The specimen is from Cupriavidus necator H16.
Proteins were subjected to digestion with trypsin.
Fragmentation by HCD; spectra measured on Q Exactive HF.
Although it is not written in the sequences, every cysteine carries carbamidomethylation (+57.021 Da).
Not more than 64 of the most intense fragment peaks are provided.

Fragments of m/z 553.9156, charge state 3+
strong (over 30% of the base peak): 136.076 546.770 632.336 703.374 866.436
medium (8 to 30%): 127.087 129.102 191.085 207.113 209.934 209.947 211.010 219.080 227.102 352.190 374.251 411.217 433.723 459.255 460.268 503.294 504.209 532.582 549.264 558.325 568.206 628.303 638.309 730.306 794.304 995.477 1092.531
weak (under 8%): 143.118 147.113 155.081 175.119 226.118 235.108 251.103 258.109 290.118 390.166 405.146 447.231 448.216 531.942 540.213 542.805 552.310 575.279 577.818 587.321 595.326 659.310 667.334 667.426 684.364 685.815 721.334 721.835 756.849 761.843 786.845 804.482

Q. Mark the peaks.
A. 147.113 y1; 374.251 y3; 503.294 y4; 632.336 y5; 703.374 y6; 352.190 y6 2+; 866.436 y7; 433.723 y7 2+; 995.477 y8; 1092.531 y9; 546.770 y9 2+; 628.303 y10 2+; 685.815 y11 2+; 721.334 y12 2+; 756.849 y13 2+; 219.080 b2; 290.118 b3; 405.146 b4; 568.206 b5; 794.304 b7; 129.102 y1-H2O; 155.081 b2-CH4SO; 226.118 b3-CH4SO; 504.209 b5-CH4SO; 730.306 b7-CH4SO; 191.085 a2; 540.213 a5; 532.582 precursor-CH4SO 3+; 207.113 int. YA-CO; 227.102 int. PE; 235.108 int. YA; 258.109 int. AAD; 390.166 int. YPE; 136.076 Y immonium; 721.835 y12 2+ iso1

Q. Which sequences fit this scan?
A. M(ox)AADYPEYAEEARK, 99%